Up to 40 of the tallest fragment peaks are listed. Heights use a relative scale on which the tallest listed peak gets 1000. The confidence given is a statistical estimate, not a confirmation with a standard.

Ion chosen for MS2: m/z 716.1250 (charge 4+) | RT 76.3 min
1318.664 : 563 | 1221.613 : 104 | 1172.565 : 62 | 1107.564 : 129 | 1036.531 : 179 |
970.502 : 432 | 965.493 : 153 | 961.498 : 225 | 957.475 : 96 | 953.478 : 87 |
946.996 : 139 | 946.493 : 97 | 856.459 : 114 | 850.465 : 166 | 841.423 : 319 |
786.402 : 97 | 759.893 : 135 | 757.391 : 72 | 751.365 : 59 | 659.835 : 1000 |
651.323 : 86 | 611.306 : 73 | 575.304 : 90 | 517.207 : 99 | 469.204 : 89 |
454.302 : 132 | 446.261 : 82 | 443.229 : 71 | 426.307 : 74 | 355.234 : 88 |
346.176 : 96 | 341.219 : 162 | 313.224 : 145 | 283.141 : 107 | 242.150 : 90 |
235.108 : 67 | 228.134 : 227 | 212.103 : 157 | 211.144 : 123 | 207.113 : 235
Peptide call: VGALIMDGVNPLYSLPNAADFKEGLEK
How sure: 99%
PTMs: none; Precursor error: +1.0 ppm; Matched intensity: 83%; Backbone bonds with an ion: 16 of 26; Precursor neutral mass: 2860.471 Da; Residues the ladder does not order: V1-A3, M6-G8, P11-L12, S14-L15, F21-K22, G24-K27
Peaks accounted for:
* 659.84 = y12++
* 1318.66 = y12
* 970.50 = b10
* 841.42 = y15++
* 228.13 = b3
* 1036.53 = y9
* 850.47 = y7
* 341.22 = b4
* 212.10 = int(NP)
* 965.49 = y8
* 313.22 = a4
* 947.00 = y17++ M+1
* 759.89 = y14++
* 454.30 = b5
* 1107.56 = y10
* 211.14 = int(PL)
* 856.46 = b9
* 283.14 = int(PNA)
* 1221.61 = y11
* 946.49 = y17++
* 242.15 = int(GAL)
* 575.30 = y5
* 469.20 = int(PNAAD)
* 355.23 = int(GALI)
* 953.48 = b10-NH3
* 651.32 = y12-NH3++
* 446.26 = y4
* 426.31 = a5
* 611.31 = y11++
* 757.39 = b8

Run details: Organism of origin: Maribacter sp. MAR_2009_72. Experimental condition: strain: MAR_2009_72 (DSM 29384); material: cells; medium: HaHa_100V with 0.3 g/L casamino acids; treatment: galactose; dose: 2 g/L; time: harvest at OD600 0.25. Protein digestion was performed with trypsin. Acquisition: HCD on Q Exactive HF.